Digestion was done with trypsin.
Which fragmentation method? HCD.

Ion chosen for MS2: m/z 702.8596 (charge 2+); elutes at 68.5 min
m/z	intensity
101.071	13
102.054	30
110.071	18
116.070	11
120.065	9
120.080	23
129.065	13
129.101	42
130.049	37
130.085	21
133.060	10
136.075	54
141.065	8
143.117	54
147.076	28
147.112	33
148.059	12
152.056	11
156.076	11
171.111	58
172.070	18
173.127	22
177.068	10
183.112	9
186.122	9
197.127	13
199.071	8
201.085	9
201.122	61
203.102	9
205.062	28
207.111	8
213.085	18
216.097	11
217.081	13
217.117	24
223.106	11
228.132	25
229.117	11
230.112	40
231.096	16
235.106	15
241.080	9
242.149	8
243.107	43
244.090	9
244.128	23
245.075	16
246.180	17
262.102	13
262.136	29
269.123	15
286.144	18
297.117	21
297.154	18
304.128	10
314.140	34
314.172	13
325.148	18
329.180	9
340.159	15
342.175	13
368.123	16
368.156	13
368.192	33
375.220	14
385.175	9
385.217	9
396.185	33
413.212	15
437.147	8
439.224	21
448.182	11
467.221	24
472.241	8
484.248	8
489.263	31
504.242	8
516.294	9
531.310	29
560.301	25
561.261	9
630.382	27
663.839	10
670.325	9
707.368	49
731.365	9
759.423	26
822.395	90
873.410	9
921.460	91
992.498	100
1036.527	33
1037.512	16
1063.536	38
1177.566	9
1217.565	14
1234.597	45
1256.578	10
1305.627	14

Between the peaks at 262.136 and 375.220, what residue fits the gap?
The gap comes to 113.084. The residue that fits is leucine or isoleucine (L/I), residue mass 113.084.

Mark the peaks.
147.112 → y1 +K
262.136 → y2 +D
375.220 → y3 +I
489.263 → y4 +N
560.301 → y5 +A
707.368 → y6 +F
822.395 → y7 +D
921.460 → y8 +V
992.498 → y9 +A
1063.536 → y10 +A
1177.566 → y11 +N
1234.597 → y12 +G
1305.627 → y13 +A
171.111 → b2 +VA
228.132 → b3 +G
342.175 → b4 +N
413.212 → b5 +A
484.248 → b6 +A
129.101 → y1-H2O
130.085 → y1-NH3
244.128 → y2-H2O
472.241 → y4-NH3
1217.565 → y12-NH3
325.148 → b4-NH3
396.185 → b5-NH3
467.221 → b6-NH3
143.117 → a2
385.217 → a5
101.071 → internal AG-CO
129.065 → internal AG
172.070 → internal GN
201.122 → internal ID-CO
229.117 → internal ID
242.149 → internal AAV
243.107 → internal AGN
448.182 → internal DFAN
120.080 → imm. F

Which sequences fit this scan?
VAGNAAVDFANIDK
Match confidence: 99%
Close rivals: none found

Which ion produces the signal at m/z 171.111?
m/z 171.111 is assigned as b2, that is, the first 2 residues (VA), charge 1+.

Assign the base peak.
m/z 992.498 = y9; the last 9 residues (AVDFANIDK), charge 1+.